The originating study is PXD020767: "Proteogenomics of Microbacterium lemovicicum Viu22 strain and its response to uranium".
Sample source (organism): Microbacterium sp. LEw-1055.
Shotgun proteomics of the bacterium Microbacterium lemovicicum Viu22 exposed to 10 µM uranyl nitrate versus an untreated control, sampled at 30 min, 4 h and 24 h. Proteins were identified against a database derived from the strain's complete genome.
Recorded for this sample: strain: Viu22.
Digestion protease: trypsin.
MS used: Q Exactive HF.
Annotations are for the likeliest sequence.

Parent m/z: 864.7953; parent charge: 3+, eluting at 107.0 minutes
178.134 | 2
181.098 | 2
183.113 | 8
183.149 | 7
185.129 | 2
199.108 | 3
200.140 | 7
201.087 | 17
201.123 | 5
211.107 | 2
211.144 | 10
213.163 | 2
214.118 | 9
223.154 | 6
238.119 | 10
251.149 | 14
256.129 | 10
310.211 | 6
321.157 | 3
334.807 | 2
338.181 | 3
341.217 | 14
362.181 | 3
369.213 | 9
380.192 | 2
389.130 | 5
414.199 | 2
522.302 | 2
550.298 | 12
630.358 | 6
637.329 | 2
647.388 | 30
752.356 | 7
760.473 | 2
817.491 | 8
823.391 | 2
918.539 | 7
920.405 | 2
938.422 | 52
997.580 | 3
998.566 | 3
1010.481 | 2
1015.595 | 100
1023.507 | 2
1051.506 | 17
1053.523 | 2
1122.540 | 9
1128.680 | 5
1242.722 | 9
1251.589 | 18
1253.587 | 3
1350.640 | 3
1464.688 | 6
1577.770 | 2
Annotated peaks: 181.098 = internal-PT-H2O, 183.113 = internal-IS-H2O, 183.149 = internal-IP-CO, 185.129 = internal-IA, 199.108 = internal-PT, 201.087 = internal-AE, 201.123 = internal-IS, 211.144 = internal-IP, 214.118 = internal-VN, 223.154 = a2, 238.119 = internal-PTG-H2O, 251.149 = b2, 256.129 = internal-PTG, 310.211 = internal-PLV, 321.157 = y2-NH3, 338.181 = y2, 362.181 = b3-H2O, 369.213 = internal-IPTG, 380.192 = b3, 389.130 = internal-SDAD, 414.199 = internal-AEVN, 522.302 = a5, 550.298 = b5, 630.358 = y5-NH3, 637.329 = b6, 647.388 = y5, 752.356 = b7, 760.473 = y6, 817.491 = y7, 823.391 = b8, 918.539 = y8, 920.405 = b9-H2O, 938.422 = b9, 997.580 = y9-H2O, 998.566 = y9-NH3, 1015.595 = y9, 1023.507 = a10, 1051.506 = b10, 1122.540 = b11, 1128.680 = y10, 1242.722 = y11, 1251.589 = b12, 1350.640 = b13, 1464.688 = b14, 1577.770 = b15
Interpretation: HLEGISDADIAEVNIPTGIPLVYR (high)
PTMs: none; Molecular formula: C116H186N30O37; Calculated monoisotopic mass: 2591.3595 Da; Bonds covered: 18 of 23; Stretches of unproven order: H1-L2, G4-I5, P20-V22, Y23-R24